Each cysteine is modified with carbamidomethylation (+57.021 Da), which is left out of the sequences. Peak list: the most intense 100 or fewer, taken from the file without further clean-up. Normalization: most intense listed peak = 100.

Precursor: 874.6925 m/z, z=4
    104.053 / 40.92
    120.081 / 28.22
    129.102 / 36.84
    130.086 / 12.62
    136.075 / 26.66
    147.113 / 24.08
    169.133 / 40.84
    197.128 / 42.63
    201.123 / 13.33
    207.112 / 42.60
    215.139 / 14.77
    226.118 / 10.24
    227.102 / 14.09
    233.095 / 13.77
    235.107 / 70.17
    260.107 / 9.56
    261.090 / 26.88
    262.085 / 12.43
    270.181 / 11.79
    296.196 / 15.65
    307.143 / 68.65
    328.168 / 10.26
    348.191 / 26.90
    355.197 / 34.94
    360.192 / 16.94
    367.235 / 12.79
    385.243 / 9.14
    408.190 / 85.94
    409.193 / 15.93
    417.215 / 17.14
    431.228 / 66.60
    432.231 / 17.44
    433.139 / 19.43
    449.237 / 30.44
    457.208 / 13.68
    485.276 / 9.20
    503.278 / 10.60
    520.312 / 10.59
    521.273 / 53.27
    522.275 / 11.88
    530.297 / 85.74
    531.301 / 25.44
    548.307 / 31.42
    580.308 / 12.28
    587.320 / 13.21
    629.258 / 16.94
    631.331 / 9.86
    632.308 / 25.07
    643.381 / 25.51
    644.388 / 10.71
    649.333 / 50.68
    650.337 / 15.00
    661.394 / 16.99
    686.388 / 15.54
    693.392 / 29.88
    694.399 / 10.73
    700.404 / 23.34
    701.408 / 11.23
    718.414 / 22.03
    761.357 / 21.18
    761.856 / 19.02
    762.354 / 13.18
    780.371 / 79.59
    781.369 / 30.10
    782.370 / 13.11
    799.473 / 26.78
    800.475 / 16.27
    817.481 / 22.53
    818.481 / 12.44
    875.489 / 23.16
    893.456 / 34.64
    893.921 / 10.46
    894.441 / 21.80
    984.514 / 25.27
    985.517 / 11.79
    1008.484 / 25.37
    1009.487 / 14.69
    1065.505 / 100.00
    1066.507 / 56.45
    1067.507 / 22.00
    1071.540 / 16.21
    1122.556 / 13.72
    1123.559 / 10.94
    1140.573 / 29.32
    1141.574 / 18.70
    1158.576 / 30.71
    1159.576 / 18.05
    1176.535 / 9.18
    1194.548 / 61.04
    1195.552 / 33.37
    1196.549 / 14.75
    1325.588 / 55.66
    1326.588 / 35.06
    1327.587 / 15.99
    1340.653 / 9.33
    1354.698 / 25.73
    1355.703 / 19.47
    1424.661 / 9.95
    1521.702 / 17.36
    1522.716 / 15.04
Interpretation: AYLTVLGVPEKPQISGFSSPVMEGDLMQLTCK
Probability: 99%
Modifications: only the fixed ones
Chemical formula: C155H251N37O48S3
Theoretical neutral mass: 3494.7499 Da
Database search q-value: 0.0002
Order taken from the database: A1-Y2, P9-S19
What each peak is:
- 147.113: y1
- 307.143: y2
- 408.190: y3
- 521.273: y4
- 649.333: y5
- 780.371: y6
- 893.456: y7
- 1008.484: y8
- 1065.505: y9
- 1194.548: y10
- 1325.588: y11
- 1424.661: y12
- 1521.702: y13
- 761.357: y13++
- 235.107: b2
- 348.191: b3
- 449.237: b4
- 548.307: b5
- 661.394: b6
- 718.414: b7
- 817.481: b8
- 129.102: y1-H2O
- 130.086: y1-NH3
- 632.308: y5-NH3
- 1176.535: y10-H2O
- 431.228: b4-H2O
- 530.297: b5-H2O
- 643.381: b6-H2O
- 700.404: b7-H2O
- 799.473: b8-H2O
- 207.112: a2
- 520.312: a5
- 169.133: internal VP-CO
- 197.128: internal VP
- 201.123: internal TV
- 215.139: internal LT
- 226.118: internal PQ
- 227.102: internal PE
- 233.095: internal ME-CO
- 260.107: internal MQ
- 261.090: internal ME
- 262.085: internal TC
- 270.181: internal VLG
- 328.168: internal PVM
- 355.197: internal PEK
- 367.235: internal LGVP
- 433.139: internal MEGD
- 457.208: internal PVME
- 580.308: internal PEKPQ
- 629.258: internal PVMEGD
- 693.392: internal PEKPQI
- 104.053: M immonium
- 120.081: F immonium
- 136.075: Y immonium
- 409.193: y3 iso1
- 432.231: b4-H2O iso1
- 522.275: y4 iso1
- 531.301: b5-H2O iso1
- 644.388: b6-H2O iso1
- 650.337: y5 iso1
- 694.399: internal PEKPQI iso1
- 701.408: b7-H2O iso1
- 761.856: y13++ iso1
- 762.354: y13++ iso2
- 781.369: y6 iso1
- 782.370: y6 iso2
- 800.475: b8-H2O iso1
- 818.481: b8 iso1
- 1009.487: y8 iso1
- 1066.507: y9 iso1
- 1067.507: y9 iso2
- 1195.552: y10 iso1
- 1196.549: y10 iso2
- 1326.588: y11 iso1
- 1327.587: y11 iso2
- 1522.716: y13 iso1

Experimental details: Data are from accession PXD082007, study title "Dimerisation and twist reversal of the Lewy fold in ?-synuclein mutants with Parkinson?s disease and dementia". The biological material was derived from Homo sapiens. The sample: material: brain; extract: sarkosyl-insoluble fraction; method: label-free LC-MS/MS, Q Exactive Plus. Digestion was done with trypsin. These are HCD spectra.